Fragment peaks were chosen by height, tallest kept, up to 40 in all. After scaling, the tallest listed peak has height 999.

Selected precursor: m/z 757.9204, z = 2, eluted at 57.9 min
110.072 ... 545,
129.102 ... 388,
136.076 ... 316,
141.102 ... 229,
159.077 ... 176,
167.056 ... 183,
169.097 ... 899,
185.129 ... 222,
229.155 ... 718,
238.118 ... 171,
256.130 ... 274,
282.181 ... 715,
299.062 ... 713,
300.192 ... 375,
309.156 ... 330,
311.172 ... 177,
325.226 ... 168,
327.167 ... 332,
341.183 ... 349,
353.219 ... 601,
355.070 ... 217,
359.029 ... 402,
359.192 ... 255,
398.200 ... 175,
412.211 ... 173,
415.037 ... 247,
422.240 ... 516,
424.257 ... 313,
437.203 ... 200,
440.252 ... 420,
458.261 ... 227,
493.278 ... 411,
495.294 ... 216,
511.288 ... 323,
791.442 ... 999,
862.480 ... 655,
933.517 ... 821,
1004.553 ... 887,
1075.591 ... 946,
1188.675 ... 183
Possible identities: {"SAPALAAAAPLTYAAR": "99%"}
Modifications: none
Formula: C68H111N19O20
Calculated mass: 1513.8253 Da
Backbone bonds with an ion: 8 of 15
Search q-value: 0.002
Measured neutral mass: 1513.826 Da
Fragment ions: {"Imm-Y": 136.076, "internal AP-CO": 141.102, "b2": 159.077, "internal AP": 169.097, "internal AL": 185.129, "b3-H2O": 238.118, "b3": 256.130, "internal PAL": 282.181, "b4-H2O": 309.156, "internal AAAP": 311.172, "b4": 327.167, "internal APAL": 353.219, "b5-H2O": 422.240, "internal PALAA": 424.257, "b5": 440.252, "y9-H2O²⁺": 458.261, "b6-H2O": 493.278, "internal PALAAA": 495.294, "b6": 511.288, "y7": 791.442, "y8": 862.480, "y9": 933.517, "y10": 1004.553, "y11": 1075.591, "y12": 1188.675}

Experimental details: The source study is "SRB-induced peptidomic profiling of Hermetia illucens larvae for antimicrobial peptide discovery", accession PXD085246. Sample: Hermetia illucens. The spectra come from peptides that were not subjected to protease digestion. Fragment spectra were generated by HCD and measured on Q Exactive HF-X.